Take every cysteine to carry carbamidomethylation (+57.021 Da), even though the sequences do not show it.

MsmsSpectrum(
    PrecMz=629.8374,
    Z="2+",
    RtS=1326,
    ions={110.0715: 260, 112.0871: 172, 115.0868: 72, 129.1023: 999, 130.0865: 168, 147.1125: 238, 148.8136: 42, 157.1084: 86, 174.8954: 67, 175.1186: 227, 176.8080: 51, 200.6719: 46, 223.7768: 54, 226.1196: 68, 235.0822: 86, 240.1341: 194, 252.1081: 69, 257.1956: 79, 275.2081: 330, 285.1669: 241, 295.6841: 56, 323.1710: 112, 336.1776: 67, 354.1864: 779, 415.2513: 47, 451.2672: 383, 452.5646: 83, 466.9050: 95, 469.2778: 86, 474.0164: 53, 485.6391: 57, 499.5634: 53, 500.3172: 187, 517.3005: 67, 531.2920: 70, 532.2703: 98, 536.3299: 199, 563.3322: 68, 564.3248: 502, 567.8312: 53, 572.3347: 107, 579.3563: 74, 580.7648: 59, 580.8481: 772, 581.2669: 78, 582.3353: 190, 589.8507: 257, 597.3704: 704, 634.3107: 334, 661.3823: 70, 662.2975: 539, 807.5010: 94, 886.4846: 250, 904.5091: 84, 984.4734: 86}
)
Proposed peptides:
#1 RQS(ph)PLPPQKK (prob. 0.99)
Mods: phosphorylation on S3 | Explained intensity: 65% | Protein: Protein SET (SET, Q01105) | Location: 5-14 | Residues whose order the peaks leave open: R1-Q2, P4-L5, P7-Q8
Peak labels: imm(R-NH3) = 112.0871, y1-H2O = 129.1023, y1-NH3 = 130.0865, y1 = 147.1125, internal-PQ = 226.1196, y2-H2O = 257.1956, y2 = 275.2081, b2 = 285.1669, internal-PPQ = 323.1710, b3-H3PO4 = 354.1864, internal-PPQK = 451.2672, y4 = 500.3172, b5-H3PO4 = 564.3248, parent-H3PO4^2 = 580.8481, y5 = 597.3704, b6-H3PO4 = 661.3823, b5 = 662.2975, y7 = 807.5010, b8-H3PO4 = 886.4846, b8 = 984.4734

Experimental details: The sample analysed here came from Homo sapiens. The sample: health: multiple myeloma; strain: AMO-1; extract: phosphopeptide enrichment (Fe3+-IMAC). The proteins underwent trypsin digestion. The instrument in this experiment was Q Exactive Plus; ions were fragmented by HCD.